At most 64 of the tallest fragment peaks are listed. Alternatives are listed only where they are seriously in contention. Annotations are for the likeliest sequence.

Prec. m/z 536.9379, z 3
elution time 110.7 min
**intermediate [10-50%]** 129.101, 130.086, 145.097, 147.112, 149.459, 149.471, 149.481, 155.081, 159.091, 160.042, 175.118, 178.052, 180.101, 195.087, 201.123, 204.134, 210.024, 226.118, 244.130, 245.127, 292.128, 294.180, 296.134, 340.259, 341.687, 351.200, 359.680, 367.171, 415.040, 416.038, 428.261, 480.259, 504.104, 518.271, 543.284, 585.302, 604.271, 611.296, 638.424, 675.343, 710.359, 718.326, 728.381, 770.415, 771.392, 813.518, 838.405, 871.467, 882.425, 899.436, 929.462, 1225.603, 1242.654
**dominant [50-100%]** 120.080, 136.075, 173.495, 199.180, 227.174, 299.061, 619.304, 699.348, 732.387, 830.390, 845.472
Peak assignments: 147.112 y1 +K, 294.180 y2 +F, 480.259 y3 +W, 771.392 y5 +YQ, 899.436 y6 +Q, 367.171 b4, 611.296 b6 +PF, 710.359 b7 +V, 838.405 b8 +Q, 129.101 y1-18, 130.086 y1-17, 882.425 y6-17, 1225.603 y9-17, 155.081 b2-18, 145.097 a2, 296.134 int. TGH, 120.080 imm(F), 136.075 imm(Y), 159.091 imm(W)
Matches:
#1 ATGHPFVQYQWFK (prob. 99%)
Elemental formula: C79H105N19O18; Monoisotopic mass: 1607.7885 Da; Precursor mass error: +2.1 ppm; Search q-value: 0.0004; From protein: Mucosa-associated lymphoid tissue lymphoma translocation protein 1 homolog (Malt1, Q2TBA3); Position in protein: 156-168; Taxon: Mus musculus; Order not shown by the fragments: A1-H4, P5-F6, Y9-Q10

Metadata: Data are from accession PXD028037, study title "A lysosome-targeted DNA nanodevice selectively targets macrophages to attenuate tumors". The sample derives from Mus musculus. Proteins were subjected to digestion with trypsin. Instrument = Orbitrap Fusion Lumos; fragmentation = HCD.